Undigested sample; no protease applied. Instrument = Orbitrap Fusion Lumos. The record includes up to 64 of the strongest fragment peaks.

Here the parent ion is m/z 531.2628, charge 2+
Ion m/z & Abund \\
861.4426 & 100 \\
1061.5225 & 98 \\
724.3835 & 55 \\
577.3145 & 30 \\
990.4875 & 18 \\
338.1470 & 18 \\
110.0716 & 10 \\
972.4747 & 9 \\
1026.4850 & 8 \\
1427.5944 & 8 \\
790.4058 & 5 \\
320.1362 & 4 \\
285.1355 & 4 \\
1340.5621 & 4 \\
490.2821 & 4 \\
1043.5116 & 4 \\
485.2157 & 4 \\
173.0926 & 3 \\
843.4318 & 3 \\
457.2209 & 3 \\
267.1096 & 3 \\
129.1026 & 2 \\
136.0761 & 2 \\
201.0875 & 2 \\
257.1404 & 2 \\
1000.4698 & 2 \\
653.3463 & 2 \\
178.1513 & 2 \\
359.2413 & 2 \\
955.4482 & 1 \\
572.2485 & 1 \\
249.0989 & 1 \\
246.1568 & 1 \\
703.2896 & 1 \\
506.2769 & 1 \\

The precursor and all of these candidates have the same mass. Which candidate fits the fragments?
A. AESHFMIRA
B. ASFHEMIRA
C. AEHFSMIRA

AEHFSMIRA, listed as C. Matched ions (b and y): 9 for A, 7 for B and 13 for C.

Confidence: very strong
Fragment annotation:
* 861.44 = y7
* 1061.52 = parent
* 724.38 = y6
* 577.31 = y5
* 990.49 = y8
* 338.15 = b3
* 110.07 = H immonium
* 972.47 = b8
* 320.14 = b3-H2O
* 285.14 = internal-HF
* 490.28 = y4
* 485.22 = b4
* 173.09 = a2
* 843.43 = y7-H2O
* 457.22 = a4
* 267.11 = internal-EH
* 201.09 = b2
* 257.14 = internal-HF-CO
* 359.24 = y3
* 955.45 = b8-NH3
* 572.25 = b5
* 249.10 = internal-EH-H2O
* 246.16 = y2
* 703.29 = b6